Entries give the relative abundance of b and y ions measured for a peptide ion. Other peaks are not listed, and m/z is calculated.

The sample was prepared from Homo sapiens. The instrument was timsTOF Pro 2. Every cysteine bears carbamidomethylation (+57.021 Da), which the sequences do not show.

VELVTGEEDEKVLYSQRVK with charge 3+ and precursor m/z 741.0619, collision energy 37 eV
229.118;41 (b2)|246.181;41 (y2)|
342.202;24 (b3)|402.282;17 (y3)|
441.271;50 (b4)|496.798;37 (y8 2+)|
530.341;9 (y4)|542.318;25 (b5)|
599.340;19 (b6)|617.373;31 (y5)|
625.367;24 (y10 2+)|664.833;39 (b12 2+)|
682.880;25 (y11 2+)|747.402;24 (y12 2+)|
780.436;24 (y6)|811.923;19 (y13 2+)|
840.434;67 (y14 2+)|846.422;16 (b15 2+)|
890.957;100 (y15 2+)|893.520;39 (y7)|
940.492;58 (y16 2+)|972.452;9 (b9)|
988.502;17 (b17 2+)|992.589;15 (y8)|
997.034;77 (y17 2+)|1061.555;22 (y18 2+)|
1120.684;16 (y9)|1229.590;15 (b11)|
1249.726;22 (y10)

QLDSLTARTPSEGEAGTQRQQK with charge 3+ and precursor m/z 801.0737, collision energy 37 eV
458.752;91 (y8 2+)|559.331;90 (y4)|
729.378;81 (b7)|743.363;77 (b14 2+)|
758.871;87 (y14 2+)|845.459;94 (y7)|
916.496;53 (y8)|922.964;100 (y17 2+)|
979.506;77 (y18 2+)|986.527;79 (b9)|
1023.022;28 (y19 2+)|1045.538;61 (y9)|
1064.025;88 (b20 2+)|1080.536;54 (y20 2+)|
1137.078;95 (y21 2+)|1170.611;8 (b11)

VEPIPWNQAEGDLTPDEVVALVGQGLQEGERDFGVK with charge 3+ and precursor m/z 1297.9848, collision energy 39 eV
439.255;97 (b4)|667.839;66 (y12 2+)|
731.868;100 (y13 2+)|836.430;87 (b7)|
907.463;53 (y8)|964.489;55 (b8)|
1035.526;42 (b9)|1222.127;73 (y23 2+)|
1278.669;68 (y24 2+)|1336.617;58 (b12)|
1449.701;56 (b13)|1464.733;76 (y28 2+)

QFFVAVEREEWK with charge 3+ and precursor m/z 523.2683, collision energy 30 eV
333.192;27 (y2)|374.193;33 (y5 2+)|
438.714;2 (y6 2+)|462.235;15 (y3)|
488.248;28 (y7 2+)|489.264;21 (b8 2+)|
522.271;27 (b4)|523.767;100 (y8 2+)|
573.301;56 (y9 2+)|591.277;24 (y4)|
618.306;22 (b10 2+)|646.835;42 (y10 2+)|
692.377;6 (b6)|720.370;46 (y11 2+)|
747.378;29 (y5)|876.421;14 (y6)|
975.489;24 (y7)|1046.526;30 (y8)|
1145.595;19 (y9)|1292.663;15 (y10)

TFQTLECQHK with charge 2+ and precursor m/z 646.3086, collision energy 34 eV
249.123;86 (b2)|478.230;100 (b4)|
572.261;76 (y4)|701.304;15 (y5)|
814.388;57 (y6)|880.387;42 (b7)|
915.435;51 (y7)|1043.494;42 (y8)